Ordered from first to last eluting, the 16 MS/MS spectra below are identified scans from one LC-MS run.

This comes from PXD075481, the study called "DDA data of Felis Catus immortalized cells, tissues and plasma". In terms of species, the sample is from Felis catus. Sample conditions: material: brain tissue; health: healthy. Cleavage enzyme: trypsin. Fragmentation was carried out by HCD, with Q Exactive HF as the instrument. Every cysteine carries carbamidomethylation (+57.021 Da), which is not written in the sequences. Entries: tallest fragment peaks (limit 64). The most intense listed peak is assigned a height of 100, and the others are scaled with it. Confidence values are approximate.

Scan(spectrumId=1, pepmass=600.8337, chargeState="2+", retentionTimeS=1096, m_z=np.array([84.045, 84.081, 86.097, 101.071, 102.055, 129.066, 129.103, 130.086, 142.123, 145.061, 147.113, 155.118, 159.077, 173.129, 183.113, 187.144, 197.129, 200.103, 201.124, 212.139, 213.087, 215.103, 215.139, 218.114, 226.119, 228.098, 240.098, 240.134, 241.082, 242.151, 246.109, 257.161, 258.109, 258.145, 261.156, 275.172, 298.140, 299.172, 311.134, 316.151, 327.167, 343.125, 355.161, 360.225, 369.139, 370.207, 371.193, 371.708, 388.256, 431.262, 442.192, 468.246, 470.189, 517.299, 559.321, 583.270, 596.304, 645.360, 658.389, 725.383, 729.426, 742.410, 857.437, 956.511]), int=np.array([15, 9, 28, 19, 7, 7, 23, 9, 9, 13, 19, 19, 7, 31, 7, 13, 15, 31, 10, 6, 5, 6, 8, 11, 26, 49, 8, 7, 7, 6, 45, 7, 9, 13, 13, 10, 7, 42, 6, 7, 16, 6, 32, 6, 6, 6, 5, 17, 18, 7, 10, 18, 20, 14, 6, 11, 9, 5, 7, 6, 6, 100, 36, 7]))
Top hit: LTEQAVQAVNK
How sure: highly likely, 90%
Ions assigned:
ion	m/z
y1	147.113
y2	261.156
y3	360.225
y4	431.262
y5	559.321
y6	658.389
y7	729.426
b2	215.139
y1-H2O	129.103
y1-NH3	130.086
b2-H2O	197.129
a2	187.144
immonium E-H2O	84.045
immonium K-NH3	84.081
immonium L/I	86.097
immonium Q	101.071
immonium E	102.055

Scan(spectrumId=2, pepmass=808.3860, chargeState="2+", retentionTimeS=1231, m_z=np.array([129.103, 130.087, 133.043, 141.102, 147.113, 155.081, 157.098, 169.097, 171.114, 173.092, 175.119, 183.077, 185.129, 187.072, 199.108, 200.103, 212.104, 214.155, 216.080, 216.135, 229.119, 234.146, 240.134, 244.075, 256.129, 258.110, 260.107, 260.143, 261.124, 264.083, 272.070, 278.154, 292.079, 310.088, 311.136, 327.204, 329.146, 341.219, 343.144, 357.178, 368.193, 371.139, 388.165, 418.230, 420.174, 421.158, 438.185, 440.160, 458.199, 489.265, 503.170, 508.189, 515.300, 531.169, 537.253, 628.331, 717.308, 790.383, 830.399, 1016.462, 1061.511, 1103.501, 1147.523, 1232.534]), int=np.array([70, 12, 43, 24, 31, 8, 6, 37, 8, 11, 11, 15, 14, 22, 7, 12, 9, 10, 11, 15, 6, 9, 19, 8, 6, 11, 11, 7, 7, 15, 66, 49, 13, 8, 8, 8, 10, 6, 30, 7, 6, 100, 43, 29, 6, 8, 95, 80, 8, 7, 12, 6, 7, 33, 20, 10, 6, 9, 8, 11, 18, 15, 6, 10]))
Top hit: LAAQESGEAEDVSGPR
How sure: highly likely, 90%
Ions assigned:
ion	m/z
y1	175.119
y5	515.300
y8	830.399
y10	1016.462
y11	1103.501
y12	1232.534
b2	185.129

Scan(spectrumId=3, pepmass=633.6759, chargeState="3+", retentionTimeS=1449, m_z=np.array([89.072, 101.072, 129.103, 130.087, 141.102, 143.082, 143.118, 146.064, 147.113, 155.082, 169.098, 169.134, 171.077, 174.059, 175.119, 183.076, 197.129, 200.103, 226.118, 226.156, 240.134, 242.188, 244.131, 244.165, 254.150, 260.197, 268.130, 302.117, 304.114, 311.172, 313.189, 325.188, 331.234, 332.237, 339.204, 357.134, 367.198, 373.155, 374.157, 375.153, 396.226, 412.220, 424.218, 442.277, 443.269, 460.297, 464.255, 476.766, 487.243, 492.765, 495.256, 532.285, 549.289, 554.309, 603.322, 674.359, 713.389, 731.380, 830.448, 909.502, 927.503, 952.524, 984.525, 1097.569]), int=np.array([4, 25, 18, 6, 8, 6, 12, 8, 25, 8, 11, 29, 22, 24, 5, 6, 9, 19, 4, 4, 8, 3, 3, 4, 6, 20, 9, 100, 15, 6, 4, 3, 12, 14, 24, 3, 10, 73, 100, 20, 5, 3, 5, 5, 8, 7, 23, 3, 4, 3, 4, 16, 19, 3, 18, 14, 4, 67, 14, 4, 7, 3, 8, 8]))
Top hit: AQPAAATPAPAPAAAQAQAPK
How sure: highly likely, 90%
Ions assigned:
ion	m/z
y1	147.113
y2	244.165
y4	443.269
y7	713.389
y10	952.524
y10^2	476.766
b2	200.103
y1-H2O	129.103
y1-NH3	130.087
y2-H2O	226.156
b2-NH3	183.076
b13-H2O	1097.569
immonium Q	101.072

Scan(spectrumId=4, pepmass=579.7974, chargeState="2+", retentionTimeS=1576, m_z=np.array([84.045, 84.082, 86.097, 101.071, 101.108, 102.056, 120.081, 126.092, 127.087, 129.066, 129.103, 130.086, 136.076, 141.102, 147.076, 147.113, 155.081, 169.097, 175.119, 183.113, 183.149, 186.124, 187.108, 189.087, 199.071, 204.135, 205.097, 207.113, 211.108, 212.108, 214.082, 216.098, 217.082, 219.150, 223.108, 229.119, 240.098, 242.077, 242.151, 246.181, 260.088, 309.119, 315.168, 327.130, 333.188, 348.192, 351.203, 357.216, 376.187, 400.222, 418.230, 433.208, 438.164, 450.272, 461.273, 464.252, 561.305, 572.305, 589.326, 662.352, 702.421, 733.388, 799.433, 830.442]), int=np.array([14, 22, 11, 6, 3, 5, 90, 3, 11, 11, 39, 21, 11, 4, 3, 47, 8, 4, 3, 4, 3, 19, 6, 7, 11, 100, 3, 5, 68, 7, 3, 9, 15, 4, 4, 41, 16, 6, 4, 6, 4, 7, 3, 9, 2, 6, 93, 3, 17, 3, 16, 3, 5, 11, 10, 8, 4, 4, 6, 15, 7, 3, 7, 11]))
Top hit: SSGPPAPFPSSK
How sure: almost certain, 99%
Ions assigned:
ion	m/z
y1	147.113
y4	418.230
y6	662.352
y7	733.388
y8	830.442
y9^2	464.252
y1-H2O	129.103
y1-NH3	130.086
y4-H2O	400.222
b3-H2O	214.082
a2	147.076
immonium K-NH3	84.082
immonium K	101.108
immonium F	120.081

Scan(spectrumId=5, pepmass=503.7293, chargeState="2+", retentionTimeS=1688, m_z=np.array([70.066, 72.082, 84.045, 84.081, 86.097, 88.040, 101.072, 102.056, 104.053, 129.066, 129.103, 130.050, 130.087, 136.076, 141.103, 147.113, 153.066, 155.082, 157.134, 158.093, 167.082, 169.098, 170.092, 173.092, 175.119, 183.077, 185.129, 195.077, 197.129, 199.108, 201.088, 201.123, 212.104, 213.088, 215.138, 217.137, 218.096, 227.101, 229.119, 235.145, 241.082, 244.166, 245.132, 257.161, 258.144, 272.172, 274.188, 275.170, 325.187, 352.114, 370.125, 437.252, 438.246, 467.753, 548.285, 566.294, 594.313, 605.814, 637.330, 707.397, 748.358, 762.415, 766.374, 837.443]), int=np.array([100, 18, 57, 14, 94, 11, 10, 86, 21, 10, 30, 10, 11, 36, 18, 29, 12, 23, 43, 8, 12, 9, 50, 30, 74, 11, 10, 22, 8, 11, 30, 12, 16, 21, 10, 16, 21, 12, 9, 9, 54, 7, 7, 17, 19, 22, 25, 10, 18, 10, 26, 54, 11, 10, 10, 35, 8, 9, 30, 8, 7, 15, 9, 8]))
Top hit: (-17.03)-QEEAEYVR
How sure: almost certain, 99%
Ions assigned:
ion	m/z
y1	175.119
y2	274.188
y3	437.252
y4	566.294
y5	637.330
y6	766.374
b2	241.082
b3	370.125
y1-NH3	158.093
y2-NH3	257.161
y4-H2O	548.285
y6-H2O	748.358
b3-H2O	352.114
a1	84.045
a2	213.088
immonium V	72.082
immonium Q	101.072
immonium E	102.056
immonium Y	136.076

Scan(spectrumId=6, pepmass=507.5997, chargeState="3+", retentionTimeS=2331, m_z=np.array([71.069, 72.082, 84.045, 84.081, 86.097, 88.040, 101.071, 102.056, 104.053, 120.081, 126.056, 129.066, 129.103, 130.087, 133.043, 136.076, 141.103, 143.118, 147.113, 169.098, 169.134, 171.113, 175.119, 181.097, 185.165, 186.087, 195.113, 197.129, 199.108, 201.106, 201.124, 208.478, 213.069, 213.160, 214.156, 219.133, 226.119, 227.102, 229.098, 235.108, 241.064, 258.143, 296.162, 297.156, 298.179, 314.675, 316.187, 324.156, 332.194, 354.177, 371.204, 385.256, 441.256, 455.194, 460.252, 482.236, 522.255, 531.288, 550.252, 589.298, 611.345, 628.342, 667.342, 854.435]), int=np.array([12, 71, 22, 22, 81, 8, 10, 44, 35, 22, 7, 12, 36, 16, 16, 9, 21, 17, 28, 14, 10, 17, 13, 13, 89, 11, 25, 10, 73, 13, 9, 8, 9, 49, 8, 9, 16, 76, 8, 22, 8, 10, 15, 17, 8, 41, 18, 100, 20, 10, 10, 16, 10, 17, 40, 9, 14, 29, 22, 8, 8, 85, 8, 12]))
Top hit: VIMPPEPEPAGAGQK
How sure: almost certain, 99%
Ions assigned:
ion	m/z
y1	147.113
y3	332.194
y5	460.252
y6	531.288
y7	628.342
y7^2	314.675
y9	854.435
y12^2	589.298
b2	213.160
b4	441.256
y1-H2O	129.103
y1-NH3	130.087
y2-NH3	258.143
a2	185.165
int AG	129.066
int PA-CO	141.103
int PA	169.098
int GQ	186.087
int PP	195.113
int PE-CO	199.108
int PAG	226.119
int PE	227.102
int PAGA	297.156
int PPE	324.156
int PAGAG	354.177
int MPPE	455.194
int PAGAGQ	482.236
int PPEPE	550.252
immonium V	72.082
immonium E-H2O	84.045
immonium K-NH3	84.081
immonium L/I	86.097
immonium Q	101.071
immonium E	102.056
immonium M	104.053

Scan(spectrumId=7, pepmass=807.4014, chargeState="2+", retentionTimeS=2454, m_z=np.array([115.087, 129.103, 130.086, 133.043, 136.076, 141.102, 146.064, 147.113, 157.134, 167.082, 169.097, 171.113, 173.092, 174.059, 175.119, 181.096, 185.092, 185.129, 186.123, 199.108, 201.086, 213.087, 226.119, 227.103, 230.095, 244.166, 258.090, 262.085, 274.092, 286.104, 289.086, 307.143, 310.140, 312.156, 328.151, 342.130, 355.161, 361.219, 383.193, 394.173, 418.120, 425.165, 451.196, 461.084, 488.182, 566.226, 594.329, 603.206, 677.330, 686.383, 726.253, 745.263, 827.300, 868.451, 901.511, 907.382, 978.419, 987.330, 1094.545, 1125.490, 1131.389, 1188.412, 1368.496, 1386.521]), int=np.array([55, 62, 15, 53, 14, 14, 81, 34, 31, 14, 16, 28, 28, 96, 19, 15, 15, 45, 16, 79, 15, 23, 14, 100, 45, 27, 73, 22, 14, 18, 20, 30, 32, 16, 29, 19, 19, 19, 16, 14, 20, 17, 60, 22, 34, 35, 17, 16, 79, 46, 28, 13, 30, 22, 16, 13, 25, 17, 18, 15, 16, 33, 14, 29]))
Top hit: (-17.03)-QSIAGSADSKPIDVSR
How sure: highly likely, 90%
Ions assigned:
ion	m/z
y1	175.119
y3	361.219
y6	686.383
y8	901.511
b3	312.156
b4	383.193
Probable second peptide in the scan: IASSEFADDPCSSVK/2 at m/z 806.86, with y1 147.113, b2 185.129, y6 677.330, y8 907.382, y9 978.419, y10 1125.490

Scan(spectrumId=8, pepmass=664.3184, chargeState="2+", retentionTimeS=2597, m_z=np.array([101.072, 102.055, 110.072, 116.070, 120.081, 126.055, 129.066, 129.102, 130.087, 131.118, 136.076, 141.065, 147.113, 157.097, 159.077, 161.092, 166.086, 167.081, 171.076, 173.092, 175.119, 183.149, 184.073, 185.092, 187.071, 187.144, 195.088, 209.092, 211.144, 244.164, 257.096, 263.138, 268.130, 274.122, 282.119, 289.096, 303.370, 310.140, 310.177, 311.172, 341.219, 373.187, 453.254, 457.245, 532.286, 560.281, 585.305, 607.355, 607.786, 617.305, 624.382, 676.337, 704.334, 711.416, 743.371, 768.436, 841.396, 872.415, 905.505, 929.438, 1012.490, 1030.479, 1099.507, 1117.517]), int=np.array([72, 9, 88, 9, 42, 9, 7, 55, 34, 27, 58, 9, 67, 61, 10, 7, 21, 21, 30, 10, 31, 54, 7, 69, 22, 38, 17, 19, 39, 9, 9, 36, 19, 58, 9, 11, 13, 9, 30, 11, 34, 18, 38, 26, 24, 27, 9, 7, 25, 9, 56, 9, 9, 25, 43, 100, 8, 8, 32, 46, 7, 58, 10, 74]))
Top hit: LPSTGEGTQFYK
How sure: highly likely, 90%
Ions assigned:
ion	m/z
y1	147.113
y2	310.177
y3	457.245
y4	585.305
y7	872.415
y8	929.438
y9	1030.479
y10	1117.517
y11^2	607.786
b2	211.144
y1-H2O	129.102
y1-NH3	130.087
y10-H2O	1099.507
a2	183.149
immonium Q	101.072
immonium E	102.055
immonium F	120.081
immonium Y	136.076

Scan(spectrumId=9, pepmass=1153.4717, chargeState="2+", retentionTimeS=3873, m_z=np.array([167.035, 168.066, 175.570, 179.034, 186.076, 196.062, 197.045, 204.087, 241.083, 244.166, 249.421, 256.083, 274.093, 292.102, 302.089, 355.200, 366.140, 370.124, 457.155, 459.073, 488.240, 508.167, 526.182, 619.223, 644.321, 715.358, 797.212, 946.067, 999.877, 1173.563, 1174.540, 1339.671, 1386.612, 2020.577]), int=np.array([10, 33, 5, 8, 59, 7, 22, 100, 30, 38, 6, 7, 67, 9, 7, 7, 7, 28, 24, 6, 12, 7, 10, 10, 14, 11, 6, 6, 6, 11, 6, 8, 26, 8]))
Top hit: (-17.03)-QEESSSSSDPDADCLAGVDEPK
How sure: highly likely, 90%
Ions assigned:
ion	m/z
y2	244.166
y4	488.240
y6	644.321
y7	715.358
y11	1174.540
y13	1386.612
b2	241.083
b3	370.124
b4	457.155
y3-H2O	355.200
b5-H2O	526.182

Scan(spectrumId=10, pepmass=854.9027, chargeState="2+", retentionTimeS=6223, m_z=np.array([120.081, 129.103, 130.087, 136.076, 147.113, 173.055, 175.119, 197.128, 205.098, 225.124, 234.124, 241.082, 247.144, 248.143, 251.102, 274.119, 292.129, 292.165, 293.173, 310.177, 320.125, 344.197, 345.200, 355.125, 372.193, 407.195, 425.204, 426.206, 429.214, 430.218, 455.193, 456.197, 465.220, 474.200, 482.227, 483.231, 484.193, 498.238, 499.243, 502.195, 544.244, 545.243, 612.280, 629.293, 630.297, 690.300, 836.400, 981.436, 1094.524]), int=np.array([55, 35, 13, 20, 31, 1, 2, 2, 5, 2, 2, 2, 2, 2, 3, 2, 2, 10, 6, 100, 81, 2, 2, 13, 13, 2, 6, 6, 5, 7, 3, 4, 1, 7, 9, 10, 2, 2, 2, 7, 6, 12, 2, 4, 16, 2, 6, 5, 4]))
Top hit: (-17.03)-QENFILGSCSTDQVK
How sure: highly likely, 90%
Ions assigned:
ion	m/z
y1	147.113
y9	981.436
y10	1094.524
b2	241.082
b3	355.125
b4	502.195
y1-H2O	129.103
y1-NH3	130.087
a4	474.200
immonium F	120.081

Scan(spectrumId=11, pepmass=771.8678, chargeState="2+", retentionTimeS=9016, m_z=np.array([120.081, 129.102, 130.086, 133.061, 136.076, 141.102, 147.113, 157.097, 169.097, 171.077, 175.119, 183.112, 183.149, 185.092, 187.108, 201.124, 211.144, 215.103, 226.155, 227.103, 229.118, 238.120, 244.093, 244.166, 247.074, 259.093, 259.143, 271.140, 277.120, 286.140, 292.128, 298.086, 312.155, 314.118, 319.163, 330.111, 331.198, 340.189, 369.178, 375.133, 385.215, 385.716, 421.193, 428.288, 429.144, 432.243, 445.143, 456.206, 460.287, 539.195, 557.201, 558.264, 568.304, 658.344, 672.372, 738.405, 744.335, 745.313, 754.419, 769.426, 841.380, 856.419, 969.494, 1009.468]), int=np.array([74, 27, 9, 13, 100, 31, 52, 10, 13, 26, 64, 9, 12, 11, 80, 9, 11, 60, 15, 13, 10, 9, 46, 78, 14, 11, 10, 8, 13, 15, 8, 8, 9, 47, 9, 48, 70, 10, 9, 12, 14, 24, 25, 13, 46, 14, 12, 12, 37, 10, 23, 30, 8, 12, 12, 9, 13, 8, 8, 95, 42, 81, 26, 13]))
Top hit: QAMDQISSGFFSPK
How sure: highly likely, 90%
Ions assigned:
ion	m/z
y1	147.113
y2	244.166
y3	331.198
y8	856.419
y9	969.494
y1-H2O	129.102
y1-NH3	130.086
y2-H2O	226.155
b3-NH3	314.118
b4-NH3	429.144
b5-NH3	557.201
int SGF	292.128
int MDQ	375.133
immonium F	120.081

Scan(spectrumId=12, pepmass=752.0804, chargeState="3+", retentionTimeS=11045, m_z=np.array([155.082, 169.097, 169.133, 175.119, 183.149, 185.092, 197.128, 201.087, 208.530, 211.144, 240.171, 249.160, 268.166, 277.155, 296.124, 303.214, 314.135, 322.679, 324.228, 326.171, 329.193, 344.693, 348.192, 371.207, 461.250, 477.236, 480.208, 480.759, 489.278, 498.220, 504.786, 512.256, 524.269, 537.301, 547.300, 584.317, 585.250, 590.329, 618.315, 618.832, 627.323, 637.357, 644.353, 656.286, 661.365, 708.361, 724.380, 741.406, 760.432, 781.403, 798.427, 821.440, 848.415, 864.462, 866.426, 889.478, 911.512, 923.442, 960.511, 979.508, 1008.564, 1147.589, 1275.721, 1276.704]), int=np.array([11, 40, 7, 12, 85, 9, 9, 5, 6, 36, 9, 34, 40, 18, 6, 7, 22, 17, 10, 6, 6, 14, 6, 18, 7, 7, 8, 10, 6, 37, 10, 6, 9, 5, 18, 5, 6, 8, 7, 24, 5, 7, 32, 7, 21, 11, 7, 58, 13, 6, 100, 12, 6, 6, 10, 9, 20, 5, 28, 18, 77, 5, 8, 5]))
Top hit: ASPSPTDPIIPAVPIGPPPAGFR
How sure: almost certain, 99%
Ions assigned:
ion	m/z
y1	175.119
y5	547.300
y6	644.353
y6^2	322.679
y7	741.406
y7^2	371.207
y8	798.427
y9	911.512
y10	1008.564
y10^2	504.786
y13	1275.721
b7	656.286
b9	866.426
b10	979.508
y6-NH3	627.323
y7-NH3	724.380
y8-NH3	781.403
b9-H2O	848.415
int GP	155.082
int PA	169.097
int VP-CO	169.133
int PI-CO	183.149
int SP	185.092
int VP	197.128
int PI	211.144
int PAV	268.166
int PTD-H2O	296.124
int PTD	314.135
int PII	324.228
int DPI	326.171
int PSPTD	498.220
int PTDPI	524.269
int PTDPII	637.357

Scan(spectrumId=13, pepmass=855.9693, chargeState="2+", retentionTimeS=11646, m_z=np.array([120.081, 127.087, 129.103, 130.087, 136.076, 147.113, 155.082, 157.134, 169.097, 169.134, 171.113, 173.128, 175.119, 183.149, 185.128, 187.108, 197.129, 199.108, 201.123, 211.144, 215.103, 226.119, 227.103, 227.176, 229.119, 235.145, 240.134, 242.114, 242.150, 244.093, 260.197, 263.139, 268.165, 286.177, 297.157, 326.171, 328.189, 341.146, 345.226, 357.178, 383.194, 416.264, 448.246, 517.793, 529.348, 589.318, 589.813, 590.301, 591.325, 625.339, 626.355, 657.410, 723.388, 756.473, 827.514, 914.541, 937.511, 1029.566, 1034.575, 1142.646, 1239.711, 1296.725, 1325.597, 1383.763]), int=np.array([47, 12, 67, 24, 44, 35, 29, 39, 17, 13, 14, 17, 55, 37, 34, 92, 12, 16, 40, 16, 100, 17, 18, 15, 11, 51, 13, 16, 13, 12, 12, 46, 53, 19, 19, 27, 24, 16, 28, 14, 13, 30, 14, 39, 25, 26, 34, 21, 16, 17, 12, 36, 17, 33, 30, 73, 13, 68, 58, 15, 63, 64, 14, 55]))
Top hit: DVLSGPLDSAVQLAGLR
How sure: almost certain, 99%
Ions assigned:
ion	m/z
y1	175.119
y3	345.226
y4	416.264
y5	529.348
y6	657.410
y7	756.473
y8	827.514
y9	914.541
y10	1029.566
y11	1142.646
y12	1239.711
y13	1296.725
y14	1383.763
b2	215.103
b3	328.189
a2	187.108
int GP-CO	127.087
int GP	155.082
int LA-CO	157.134
int AV	171.113
int LS-CO	173.128
int PL-CO	183.149
int LA	185.128
int LS	201.123
int PL	211.144
int LD	229.119
int SGP	242.114
int QL	242.150
int GPL	268.165
int PLD	326.171
int GPLD	383.194

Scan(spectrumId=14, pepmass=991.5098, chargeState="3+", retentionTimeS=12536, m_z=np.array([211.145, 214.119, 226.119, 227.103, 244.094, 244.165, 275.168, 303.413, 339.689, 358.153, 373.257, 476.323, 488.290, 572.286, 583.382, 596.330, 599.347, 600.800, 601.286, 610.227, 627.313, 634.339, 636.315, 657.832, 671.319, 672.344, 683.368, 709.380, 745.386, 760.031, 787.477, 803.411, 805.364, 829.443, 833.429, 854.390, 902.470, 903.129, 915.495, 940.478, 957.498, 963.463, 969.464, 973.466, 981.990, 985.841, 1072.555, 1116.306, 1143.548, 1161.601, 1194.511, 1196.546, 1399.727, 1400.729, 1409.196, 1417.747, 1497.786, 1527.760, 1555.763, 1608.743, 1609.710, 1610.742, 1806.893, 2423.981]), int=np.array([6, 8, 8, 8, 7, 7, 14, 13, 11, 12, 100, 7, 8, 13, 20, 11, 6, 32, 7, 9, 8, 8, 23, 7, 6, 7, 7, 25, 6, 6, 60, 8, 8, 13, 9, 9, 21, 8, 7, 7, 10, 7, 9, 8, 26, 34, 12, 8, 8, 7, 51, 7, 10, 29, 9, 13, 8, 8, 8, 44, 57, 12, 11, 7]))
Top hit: RLSLETEGAGEGAAAAAPELSALEEAFRR
How sure: highly likely, 90%
Ions assigned:
ion	m/z
y4^2	275.168
y5^2	339.689
y10^2	596.330
y12	1417.747
y12^2	709.380
y18^2	915.495
y22^2	1072.555
b5	599.347
b7	829.443
b9	957.498
b11	1143.548
b11^2	572.286
b12^2	600.800
b13^2	636.315
b17	1555.763
b28^2	1399.727
y7-H2O	902.470
y12-NH3	1400.729
b6-NH3	683.368
b9-NH3	940.478
b13-H2O^2	627.313
parent-NH3^3	985.841
int AAA	214.119
int GEG	244.094

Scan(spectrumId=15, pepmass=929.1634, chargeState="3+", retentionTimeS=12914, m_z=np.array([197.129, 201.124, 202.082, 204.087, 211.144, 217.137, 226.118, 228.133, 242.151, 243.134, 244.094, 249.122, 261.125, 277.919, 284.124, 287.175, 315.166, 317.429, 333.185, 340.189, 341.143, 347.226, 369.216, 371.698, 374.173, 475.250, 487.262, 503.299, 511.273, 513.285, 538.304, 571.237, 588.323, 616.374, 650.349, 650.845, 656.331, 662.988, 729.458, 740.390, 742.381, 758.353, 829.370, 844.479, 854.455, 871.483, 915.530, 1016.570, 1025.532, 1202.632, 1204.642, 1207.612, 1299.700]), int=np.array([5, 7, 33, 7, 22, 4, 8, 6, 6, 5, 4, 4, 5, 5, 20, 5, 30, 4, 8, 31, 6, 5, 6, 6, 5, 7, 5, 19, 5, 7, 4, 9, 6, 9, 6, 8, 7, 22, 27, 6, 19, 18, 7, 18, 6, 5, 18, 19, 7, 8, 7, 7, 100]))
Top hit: SNLVGMGVIPLEYLPGETADILGLTGR
How sure: highly likely, 90%
Ions assigned:
ion	m/z
y3	333.185
y5	503.299
y6	616.374
y7	729.458
y8	844.479
y9	915.530
y10	1016.570
y12	1202.632
y13	1299.700
y13^2	650.349
b2	202.082
b3	315.166
b9	871.483
b8-H2O	740.390
b9-NH3	854.455
a3	287.175
int IP	211.144
int NL	228.133
int LE	243.134
int PGE	284.124
int PLE	340.189
int PGETAD	571.237
y13^2+i	650.845

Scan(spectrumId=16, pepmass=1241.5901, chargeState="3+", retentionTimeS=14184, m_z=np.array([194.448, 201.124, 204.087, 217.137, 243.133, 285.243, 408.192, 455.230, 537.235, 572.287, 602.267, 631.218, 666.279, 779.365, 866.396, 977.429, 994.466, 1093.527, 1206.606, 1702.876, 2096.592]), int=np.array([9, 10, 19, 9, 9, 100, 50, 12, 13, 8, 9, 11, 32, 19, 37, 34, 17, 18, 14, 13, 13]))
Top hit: LSSANISYLMGNLEEICSFQQMLVQSLEECTK
How sure: highly likely, 90%
Ions assigned:
ion	m/z
y3	408.192
y4	537.235
y5	666.279
y6	779.365
y7	866.396
y8	994.466
y9	1093.527
y10	1206.606
b2	201.124
y8-NH3	977.429
b5-H2O	455.230
int LE	243.133